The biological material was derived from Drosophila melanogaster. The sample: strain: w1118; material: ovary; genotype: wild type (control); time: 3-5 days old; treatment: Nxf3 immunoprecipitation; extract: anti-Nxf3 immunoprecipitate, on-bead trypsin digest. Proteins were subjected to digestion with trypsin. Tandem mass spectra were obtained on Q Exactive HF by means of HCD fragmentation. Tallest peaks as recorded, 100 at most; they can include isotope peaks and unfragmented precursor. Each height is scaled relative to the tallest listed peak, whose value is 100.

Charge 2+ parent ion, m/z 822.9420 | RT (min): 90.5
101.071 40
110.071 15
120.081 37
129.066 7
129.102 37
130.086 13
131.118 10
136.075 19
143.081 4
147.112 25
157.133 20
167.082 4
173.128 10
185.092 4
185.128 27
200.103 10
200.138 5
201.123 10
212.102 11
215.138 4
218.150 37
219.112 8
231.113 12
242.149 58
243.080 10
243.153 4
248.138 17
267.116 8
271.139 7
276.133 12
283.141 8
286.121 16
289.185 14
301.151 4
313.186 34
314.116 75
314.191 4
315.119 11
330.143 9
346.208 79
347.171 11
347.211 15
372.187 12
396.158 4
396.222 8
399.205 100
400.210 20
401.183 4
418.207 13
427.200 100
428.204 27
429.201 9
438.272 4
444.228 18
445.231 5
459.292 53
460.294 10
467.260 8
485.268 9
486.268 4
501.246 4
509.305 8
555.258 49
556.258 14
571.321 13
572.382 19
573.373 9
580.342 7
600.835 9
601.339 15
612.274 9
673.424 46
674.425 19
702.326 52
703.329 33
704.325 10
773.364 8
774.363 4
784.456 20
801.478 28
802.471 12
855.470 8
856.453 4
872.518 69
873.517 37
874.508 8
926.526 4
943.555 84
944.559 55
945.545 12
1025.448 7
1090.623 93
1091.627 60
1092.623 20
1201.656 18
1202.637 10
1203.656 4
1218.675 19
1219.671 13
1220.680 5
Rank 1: (pyro)-QMALQFAAQTLLGAAK 99%
Theoretical neutral mass: 1643.8705 Da | Explained intensity: 85% | Backbone bonds with an ion: 13 of 15 | From protein: Pyrroline-5-carboxylate reductase (P5cr, Q6NP47) | Location: 270-285 | Precursor neutral mass: 1643.869 Da | Order not fixed by the main ion series: Q1-M2, T10-L11
Annotated peaks: Q immonium (101.071); F immonium (120.081); internal GA (129.066); y(1)-18 (129.102); y(1)-17 (130.086); internal AA (143.081); y(1) (147.112); internal AL-28 (157.133); internal AL (185.128); internal AQ (200.103); y(2)-18 (200.138); y(2)-17 (201.123); internal TL (215.138); y(2) (218.150); internal FA (219.112); internal LQ (242.149); b(2) (243.080); internal LQ 13C (243.153); internal QF-28 (248.138); internal AAQ (271.139); internal QF (276.133); internal AQT-18 (283.141); a(3) (286.121); y(3) (289.185); internal AQT (301.151); internal ALQ (313.186); b(3) (314.116); internal ALQ 13C (314.191); b(3) 13C (315.119); y(4) (346.208); internal QFA (347.171); y(4) 13C (347.211); internal AAQT (372.187); a(4) (399.205); a(4) 13C (400.210); internal QFAA (418.207); b(4) (427.200); b(4) 13C (428.204); internal MALQ (444.228); internal MALQ 13C (445.231); y(5) (459.292); y(5) 13C (460.294); b(5) (555.258); b(5) 13C (556.258); y(12)-18(2+) (600.835); y(7) (673.424); y(7) 13C (674.425); b(6) (702.326); b(6) 13C (703.329); b(7) (773.364); b(7) 13C (774.363); y(8)-17 (784.456); y(8) (801.478); y(9) (872.518); y(9) 13C (873.517); y(10)-17 (926.526); y(10) (943.555); y(10) 13C (944.559); y(11) (1090.623); y(11) 13C (1091.627); y(11) 13C2 (1092.623); y(12)-17 (1201.656); y(12) (1218.675); y(12) 13C (1219.671); y(12) 13C2 (1220.680)